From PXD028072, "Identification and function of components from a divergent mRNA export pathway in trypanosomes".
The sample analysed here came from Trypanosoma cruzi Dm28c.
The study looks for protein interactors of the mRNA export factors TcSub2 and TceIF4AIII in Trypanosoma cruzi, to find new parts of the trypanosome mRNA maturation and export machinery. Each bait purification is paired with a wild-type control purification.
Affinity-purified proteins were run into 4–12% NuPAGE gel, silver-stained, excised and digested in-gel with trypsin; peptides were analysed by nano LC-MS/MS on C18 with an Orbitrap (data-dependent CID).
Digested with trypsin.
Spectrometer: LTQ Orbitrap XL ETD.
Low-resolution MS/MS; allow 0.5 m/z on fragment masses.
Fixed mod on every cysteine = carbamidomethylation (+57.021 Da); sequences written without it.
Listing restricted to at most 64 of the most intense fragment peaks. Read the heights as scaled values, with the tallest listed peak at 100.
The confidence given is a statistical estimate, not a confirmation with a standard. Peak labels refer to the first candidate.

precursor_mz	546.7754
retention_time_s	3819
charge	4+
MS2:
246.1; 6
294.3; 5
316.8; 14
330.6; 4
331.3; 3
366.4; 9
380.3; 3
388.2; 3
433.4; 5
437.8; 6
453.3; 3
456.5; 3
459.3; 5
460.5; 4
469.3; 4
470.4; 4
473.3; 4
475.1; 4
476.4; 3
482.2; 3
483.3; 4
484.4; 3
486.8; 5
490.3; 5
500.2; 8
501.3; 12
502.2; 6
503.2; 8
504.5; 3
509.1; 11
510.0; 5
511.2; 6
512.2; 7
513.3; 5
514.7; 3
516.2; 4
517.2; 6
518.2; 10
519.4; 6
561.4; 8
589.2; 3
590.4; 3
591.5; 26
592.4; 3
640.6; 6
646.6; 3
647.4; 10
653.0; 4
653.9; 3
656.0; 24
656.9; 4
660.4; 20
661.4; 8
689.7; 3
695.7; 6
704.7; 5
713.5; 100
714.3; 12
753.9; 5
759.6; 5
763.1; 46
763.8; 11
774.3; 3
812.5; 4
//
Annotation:
  490.3 y4
  518.2 y8++
  591.5 y9++
  656.0 y10++
  713.5 y11++
  763.1 y12++
  561.4 b4
  660.4 b5
  759.6 b6
  509.1 y12+++ or y8-H2O++
  661.4 b5 13C
Proposed sequence: VKWFVVDEFDRCLEDVK
ID confidence: 0.99
Calculated mass: 2183.0721 Da; Error: +0.2 ppm; Intensity explained: 48%; Protein match: RNA helicase (TCDM_04204, V5B1V6); Location: 186-202; Taxon: Trypanosoma cruzi; Measured neutral mass: 2183.072 Da; Order taken from the database: V1-F4, D10-L13, E14-K17